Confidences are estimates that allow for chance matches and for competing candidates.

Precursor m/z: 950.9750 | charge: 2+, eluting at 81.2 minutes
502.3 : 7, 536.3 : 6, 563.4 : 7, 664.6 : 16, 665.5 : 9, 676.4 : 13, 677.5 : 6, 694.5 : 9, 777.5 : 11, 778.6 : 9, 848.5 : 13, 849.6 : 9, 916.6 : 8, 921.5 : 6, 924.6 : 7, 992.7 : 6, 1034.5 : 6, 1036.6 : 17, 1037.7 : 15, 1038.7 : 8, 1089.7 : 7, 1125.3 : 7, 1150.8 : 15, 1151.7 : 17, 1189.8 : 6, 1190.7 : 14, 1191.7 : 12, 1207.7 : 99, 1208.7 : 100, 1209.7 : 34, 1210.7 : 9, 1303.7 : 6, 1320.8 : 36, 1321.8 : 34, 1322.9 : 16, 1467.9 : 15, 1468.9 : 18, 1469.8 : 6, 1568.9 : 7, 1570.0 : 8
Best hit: FLQKC[Carbamidomethyl]ENWMKFLEK, low
Observed mass: 1899.935 Da
Marked peaks: 536.3 = y4; 664.6 = y5 +K; 777.5 = y6-H2O; 665.5 = y5 isotope

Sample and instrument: The biological material was derived from Gallus gallus. The sample: material: spermatozoa. The protease here was trypsin. Data acquired on LTQ Orbitrap Velos. Fragment tolerance: 0.5 m/z.